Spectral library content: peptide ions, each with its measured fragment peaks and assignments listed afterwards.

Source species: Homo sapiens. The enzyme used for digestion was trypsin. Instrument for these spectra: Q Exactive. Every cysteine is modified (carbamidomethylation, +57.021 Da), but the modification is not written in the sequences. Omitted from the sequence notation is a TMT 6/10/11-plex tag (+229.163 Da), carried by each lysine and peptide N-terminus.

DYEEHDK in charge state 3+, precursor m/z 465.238
102.055 : 15 immonium E
110.071 : 100 immonium H
132.142 : 3
136.076 : 12 immonium Y
155.118 : 1
156.077 : 2
158.045 : 2
166.061 : 1
176.082 : 2
176.160 : 4
181.108 : 2
187.073 : 2
188.160 : 4
218.150 : 4
221.104 : 9
230.170 : 37 tag ion
239.114 : 1 int EH-CO
247.197 : 1
249.098 : 7 int EH-H2O
251.103 : 2
253.093 : 6 int HD
265.118 : 1 int YE-CO
267.109 : 4 int EH
271.104 : 3
273.213 : 7
293.113 : 2 int YE
313.244 : 1
333.177 : 4
345.197 : 42 b1
364.125 : 1 int EHD-H2O
375.273 : 1
376.276 : 48 y1
382.136 : 2 int EHD
425.774 : 2
470.236 : 3
473.292 : 2 y2-H2O
480.266 : 20 a2
490.301 : 1
491.303 : 62 y2
501.286 : 2
507.275 : 1
508.261 : 31 b2
609.308 : 28 a3
628.362 : 11 y3
636.307 : 2
637.303 : 58 b3
660.294 : 2
720.340 : 3
738.351 : 24 a4
739.394 : 4 y4-H2O
748.336 : 3 b4-H2O
757.404 : 2 y4
766.347 : 32 b4
839.388 : 2
857.399 : 3
868.434 : 2 y5-H2O
875.409 : 3 a5
885.396 : 1 b5-H2O
903.404 : 4 b5
1018.434 : 3 b6
1036.443 : 2
1164.539 : 1
1235.575 : 2
1255.717 : 19
Confidence: firm, 99%

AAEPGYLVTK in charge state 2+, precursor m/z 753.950
110.071 : 2
136.076 : 10 immonium Y
155.082 : 10 int PG
172.108 : 3
173.150 : 4
176.160 : 5
186.153 : 6
188.160 : 9
193.097 : 4
201.087 : 2 int AE
229.167 : 2
230.170 : 100 tag ion
248.181 : 2
273.212 : 28 a1
277.155 : 2 int YL
290.150 : 6
301.207 : 56 b1
313.244 : 2
318.145 : 29 int PGY
319.197 : 2
322.209 : 3
334.176 : 4 int GYL
344.250 : 25 a2
372.245 : 59 b2
376.276 : 33 y1
401.182 : 5
403.234 : 15
429.177 : 5
431.229 : 19 int PGYL
433.298 : 2
459.313 : 2 y2-H2O
473.292 : 48 a3
477.324 : 49 y2
500.285 : 2
501.287 : 87 b3
530.297 : 7 int PGYLV
542.261 : 3
576.392 : 28 y3
598.340 : 6 b4
627.366 : 2 a5
655.361 : 23 b5
689.476 : 17 y4
744.945 : 3 prec-H2O^2
777.451 : 2
790.431 : 30 a6
818.426 : 36 b6
848.488 : 3
851.500 : 5
852.535 : 7 y5
903.515 : 8 a7
909.562 : 11 y6
931.510 : 22 b7
988.605 : 3 y7-H2O
1002.580 : 2 a8
1006.614 : 52 y7
1030.579 : 12 b8
1117.644 : 4 y8-H2O
1131.624 : 4 b9
1135.653 : 4 y8
1206.695 : 6 y9
1277.734 : 3
1333.749 : 2
1348.770 : 8
1351.777 : 12
Confidence: firm, 99%

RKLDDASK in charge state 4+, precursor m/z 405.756
100.096 : 4
110.071 : 14
132.070 : 4
132.141 : 5
157.125 : 7
173.150 : 5
176.160 : 8
186.153 : 3
188.160 : 7
193.640 : 4 b1^2
218.150 : 3
219.500 : 5
229.186 : 3
230.170 : 100 tag ion
234.144 : 4
247.197 : 7
260.204 : 8
279.707 : 3
291.884 : 3
299.113 : 3
310.223 : 4
313.243 : 4
324.219 : 3
330.270 : 4
341.251 : 4
344.250 : 8
369.245 : 11
373.250 : 4
376.276 : 39 y1
386.271 : 12 b1
420.297 : 7 b3-NH3^2
428.810 : 3 b3^2
429.280 : 4
431.245 : 3
441.818 : 5
463.308 : 37 y2
465.274 : 8
494.787 : 4
497.340 : 3
517.339 : 4
522.826 : 4
534.345 : 14 y3
587.372 : 5
588.374 : 18
649.372 : 6 y4
698.508 : 23
715.534 : 24 a2
726.503 : 25 b2-NH3
742.531 : 8
746.501 : 43
796.491 : 5
799.496 : 5
813.516 : 8
828.619 : 8 a3
899.656 : 22
911.519 : 3
912.518 : 7
915.525 : 3
954.615 : 21 b4-NH3
971.641 : 34 b4
997.658 : 6
1014.683 : 12
1069.643 : 27 b5-NH3
1086.668 : 29 b5
Confidence: firm, 99%

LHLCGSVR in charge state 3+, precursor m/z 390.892
110.071 : 99 immonium H
112.087 : 4 immonium R-NH3
115.087 : 4
116.017 : 3
116.071 : 6
133.043 : 10 immonium C(cam)
133.091 : 2
136.070 : 2
141.095 : 1
142.098 : 5
149.018 : 2
157.102 : 2
157.128 : 2
158.092 : 12 y1-NH3
173.141 : 1
175.119 : 36 y1
175.150 : 2
176.160 : 8
178.247 : 6
187.108 : 3 int SV
188.160 : 6
190.064 : 2 int CG-CO
190.134 : 2
218.059 : 9 int CG
218.665 : 2
223.155 : 5 int HL-CO
226.118 : 5
230.170 : 86 tag ion
240.134 : 2
247.197 : 4
251.150 : 3 int HL
257.161 : 9 y2-NH3
274.122 : 2 int LC
274.187 : 6 y2
287.081 : 14 int CGS-H2O
305.091 : 21 int CGS
315.259 : 52 a1
326.182 : 2
341.128 : 2
342.252 : 3
343.254 : 100 b1
344.193 : 3 y3-NH3
358.154 : 3
361.219 : 4 y3
376.164 : 2
376.275 : 2
383.203 : 1
386.149 : 4
395.241 : 2
400.230 : 3 y4-H2O
418.240 : 25 y4
418.311 : 2
424.251 : 2
436.322 : 2
452.318 : 73 a2
480.312 : 54 b2
487.262 : 3
560.259 : 3 y5-H2O
561.245 : 6 y5-NH3
565.401 : 1 a3
578.271 : 38 y5
593.396 : 2 b3
600.344 : 2
691.354 : 10 y6
Confidence: firm, 99%

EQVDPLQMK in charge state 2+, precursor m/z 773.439
110.062 : 7
136.064 : 7
169.272 : 4
177.679 : 5
186.152 : 5
211.146 : 5 int PL
230.170 : 100 tag ion
233.111 : 5
267.832 : 4
301.244 : 10
329.241 : 32
331.219 : 5 a1
332.265 : 5
359.214 : 27 b1
376.278 : 26 y1
428.306 : 29
444.272 : 5
463.309 : 5
472.271 : 5
487.272 : 33 b2
507.317 : 11 y2
541.391 : 26
586.341 : 8 b3
635.378 : 10 y3
640.467 : 6
701.370 : 46 b4
845.509 : 31 y5
1388.745 : 7
Confidence: firm, 99%